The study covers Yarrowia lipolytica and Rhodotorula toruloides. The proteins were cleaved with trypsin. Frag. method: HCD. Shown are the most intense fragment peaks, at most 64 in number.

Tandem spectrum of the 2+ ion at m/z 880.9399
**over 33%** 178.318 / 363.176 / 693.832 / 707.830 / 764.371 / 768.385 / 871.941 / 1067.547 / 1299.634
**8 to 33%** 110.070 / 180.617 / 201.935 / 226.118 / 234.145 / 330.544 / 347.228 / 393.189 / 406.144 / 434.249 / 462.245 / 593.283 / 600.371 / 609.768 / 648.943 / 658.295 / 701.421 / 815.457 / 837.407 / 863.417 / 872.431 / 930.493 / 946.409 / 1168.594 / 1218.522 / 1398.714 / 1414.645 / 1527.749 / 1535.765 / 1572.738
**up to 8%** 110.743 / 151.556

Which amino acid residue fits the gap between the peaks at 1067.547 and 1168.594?
Measured gap 101.047 versus residue mass 101.048: a match to threonine (T).

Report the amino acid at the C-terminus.
K, that is, lysine.

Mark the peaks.
* 234.145 = y2 +SK
* 347.228 = y3 +I
* 600.371 = y6 +GPV
* 701.421 = y7 +T
* 815.457 = y8 +N
* 930.493 = y9 +D
* 1067.547 = y10 +H
* 1168.594 = y11 +T
* 1299.634 = y12 +M
* 1398.714 = y13 +V
* 1535.765 = y14 +H
* 768.385 = y14²⁺
* 226.118 = b2 +PQ
* 363.176 = b3 +H
* 462.245 = b4 +V
* 593.283 = b5 +M
* 946.409 = b8 +THD
* 1218.522 = b11 +NTG
* 609.768 = b11²⁺
* 658.295 = b12²⁺ +P
* 1414.645 = b13 +V
* 707.830 = b13²⁺
* 1527.749 = b14 +I
* 764.371 = b14²⁺
* 434.249 = a4
* 871.941 = p-H2O²⁺
* 872.431 = p-NH3²⁺
* 110.070 = imm(H)

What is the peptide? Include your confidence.
PQHVMTHDNTGPVISK [very strong]

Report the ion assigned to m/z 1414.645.
The peak at m/z 1414.645 belongs to b13, i.e. the first 13 residues (PQHVMTHDNTGPV), charge 1+.

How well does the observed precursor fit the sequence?
From the calculated m/z, 880.9411, an error of -1.3 ppm follows.

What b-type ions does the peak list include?
b2, b3, b4, b5, b8, b11, b12, b13 and b14.

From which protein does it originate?
Homoaconitase, mitochondrial (RHTO0S_02e06700g, A0A061AI12, Rhodotorula toruloides), residues 56 to 71 (shared; other genes: 2).